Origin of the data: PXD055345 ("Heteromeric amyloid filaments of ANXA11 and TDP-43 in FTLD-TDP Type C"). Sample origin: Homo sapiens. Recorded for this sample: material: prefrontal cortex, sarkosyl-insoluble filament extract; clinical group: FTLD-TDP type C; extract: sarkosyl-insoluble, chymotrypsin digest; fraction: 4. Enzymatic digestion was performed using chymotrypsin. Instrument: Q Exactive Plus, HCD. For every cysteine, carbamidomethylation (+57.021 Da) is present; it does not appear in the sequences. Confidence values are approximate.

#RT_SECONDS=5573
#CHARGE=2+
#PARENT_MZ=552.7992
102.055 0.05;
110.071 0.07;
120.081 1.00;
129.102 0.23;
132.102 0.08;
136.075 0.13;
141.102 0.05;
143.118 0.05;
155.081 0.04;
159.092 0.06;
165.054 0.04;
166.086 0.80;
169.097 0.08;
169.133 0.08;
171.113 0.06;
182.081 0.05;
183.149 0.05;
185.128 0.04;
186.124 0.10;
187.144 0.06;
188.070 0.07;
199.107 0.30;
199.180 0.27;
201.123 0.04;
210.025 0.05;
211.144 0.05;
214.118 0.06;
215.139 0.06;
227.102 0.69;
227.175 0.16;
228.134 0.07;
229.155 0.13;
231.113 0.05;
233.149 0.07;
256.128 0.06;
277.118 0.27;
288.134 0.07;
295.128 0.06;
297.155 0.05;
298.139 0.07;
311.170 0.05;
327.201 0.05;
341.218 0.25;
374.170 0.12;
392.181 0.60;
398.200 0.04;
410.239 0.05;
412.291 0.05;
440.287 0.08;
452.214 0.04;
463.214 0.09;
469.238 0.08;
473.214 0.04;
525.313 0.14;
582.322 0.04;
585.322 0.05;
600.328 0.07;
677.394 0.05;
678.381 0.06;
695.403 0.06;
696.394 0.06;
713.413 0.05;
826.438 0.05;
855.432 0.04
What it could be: {"LLNVTTAPEF": "firm"}
Elemental formula: C51H81N11O16; Monoisotopic mass: 1103.5863 Da; Bond coverage: 7 of 9; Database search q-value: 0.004; Taxon: Homo sapiens; Precursor neutral mass: 1103.584 Da; Residues whose order the peaks leave open: none
Fragment annotation:
120.081,imm. F
166.086,y1
227.102,int. PE
392.181,y3
199.107,int. PE-CO
199.180,a2
277.118,y2-H2O
341.218,b3
227.175,b2
374.170,y3-H2O
186.124,int. NV-CO
463.214,y4
440.287,b4
169.097,int. AP
228.134,int. LN
298.139,int. APE
295.128,y2
214.118,int. NV
696.394,b7-NH3
695.403,b7-H2O
327.201,int. LNV
412.291,a4
713.413,b7
141.102,int. AP-CO
102.055,imm. E
201.123,int. VT